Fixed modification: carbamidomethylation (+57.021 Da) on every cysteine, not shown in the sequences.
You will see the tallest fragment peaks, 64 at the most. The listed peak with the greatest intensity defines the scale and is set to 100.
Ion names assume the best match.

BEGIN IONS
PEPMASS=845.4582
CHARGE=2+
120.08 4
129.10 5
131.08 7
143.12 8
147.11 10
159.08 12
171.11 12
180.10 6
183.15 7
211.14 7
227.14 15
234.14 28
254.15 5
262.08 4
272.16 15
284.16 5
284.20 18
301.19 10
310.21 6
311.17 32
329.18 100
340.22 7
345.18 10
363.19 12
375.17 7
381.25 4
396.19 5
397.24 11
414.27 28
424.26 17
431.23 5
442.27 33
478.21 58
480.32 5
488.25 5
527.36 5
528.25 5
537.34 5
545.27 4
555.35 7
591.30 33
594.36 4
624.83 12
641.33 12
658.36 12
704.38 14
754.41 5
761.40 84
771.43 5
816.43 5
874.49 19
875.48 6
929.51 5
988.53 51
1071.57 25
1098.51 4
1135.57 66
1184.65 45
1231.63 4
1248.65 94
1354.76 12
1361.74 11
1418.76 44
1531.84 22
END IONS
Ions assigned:
  129.10 y1-H2O
  131.08 a2
  143.12 internal IG-CO
  147.11 y1
  159.08 b2
  171.11 internal IG
  234.14 y2
  254.15 b3-H2O
  262.08 internal M[Oxidation]N
  272.16 b3
  284.20 internal IGI
  301.19 a4
  311.17 b4-H2O
  329.18 b4
  345.18 y3-H2O
  363.19 y3
  375.17 internal LM[Oxidation]N
  414.27 a5
  424.26 b5-H2O
  431.23 internal GILM[Oxidation]
  442.27 b5
  478.21 y4
  488.25 internal ILM[Oxidation]N
  527.36 a6
  537.34 b6-H2O
  555.35 b6
  591.30 y5
  624.83 y11^2
  704.38 y6
  761.40 y7
  816.43 b8
  874.49 y8
  929.51 b9
  988.53 y9
  1071.57 y10-CH4SO
  1135.57 y10
  1184.65 y11-CH4SO
  1231.63 y11-NH3
  1248.65 y11
  1354.76 y13-CH4SO
  1361.74 y12
  1418.76 y13
  1531.84 y14
Best hit: SAIGILM[Oxidation]NLGLIDESK [99%]
Formula: C73H128N18O25S | Bonds covered: 14 of 15 | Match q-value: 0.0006

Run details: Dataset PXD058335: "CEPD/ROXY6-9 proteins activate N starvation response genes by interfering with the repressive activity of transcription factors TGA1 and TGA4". Species: Arabidopsis thaliana. Sample details: strain: Col-0; material: root; treatment: biotin 150 µM, 1 h; extract: streptavidin pull-down of biotinylated proteins. The enzyme used for digestion was trypsin. Which instrument? Q Exactive HF. Peaks come from MaxQuant's processed lists, in which most multiply charged fragments are given as 1+.